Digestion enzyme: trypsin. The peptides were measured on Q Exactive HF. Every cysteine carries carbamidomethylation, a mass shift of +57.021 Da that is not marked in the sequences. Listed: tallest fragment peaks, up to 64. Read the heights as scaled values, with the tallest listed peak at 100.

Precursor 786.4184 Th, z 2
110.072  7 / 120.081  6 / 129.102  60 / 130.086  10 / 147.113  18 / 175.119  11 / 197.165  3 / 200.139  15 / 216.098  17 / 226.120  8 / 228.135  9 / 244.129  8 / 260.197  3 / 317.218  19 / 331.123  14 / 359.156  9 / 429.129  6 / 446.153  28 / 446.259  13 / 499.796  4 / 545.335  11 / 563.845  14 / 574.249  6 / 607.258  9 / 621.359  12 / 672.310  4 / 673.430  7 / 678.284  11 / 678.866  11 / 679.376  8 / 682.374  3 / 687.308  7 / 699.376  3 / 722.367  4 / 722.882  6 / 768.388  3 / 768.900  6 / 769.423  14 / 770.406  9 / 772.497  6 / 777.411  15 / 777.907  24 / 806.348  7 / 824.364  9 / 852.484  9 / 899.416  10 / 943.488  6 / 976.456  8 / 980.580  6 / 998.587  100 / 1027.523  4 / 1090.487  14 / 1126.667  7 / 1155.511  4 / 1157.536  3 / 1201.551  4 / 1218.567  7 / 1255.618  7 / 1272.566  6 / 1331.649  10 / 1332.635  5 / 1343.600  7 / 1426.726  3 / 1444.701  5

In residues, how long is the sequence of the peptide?
It has 14 residues.

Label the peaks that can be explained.
y1-H2O 129.102 | y1-NH3 130.086 | y1 147.113 | b2 216.098 | int(DK) 244.129 | y2 260.197 | y3 317.218 | b3 331.123 | int(DDK) 359.156 | b4-NH3 429.129 | b4 446.153 | y4 446.259 | y9++ 499.796 | y5 545.335 | y10++ 563.845 | b5 574.249 | y11++ 621.359 | y6 673.430 | y12++ 678.866 | int(PEVKVE) 682.374 | y7 772.497 | p-H2O++ 777.411 | p-NH3++ 777.907 | b8 899.416 | y9-H2O 980.580 | y9 998.587 | b9 1027.523 | y10 1126.667 | b11 1255.618

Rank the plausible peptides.
TNDDKPEVKVEGLK (0.99)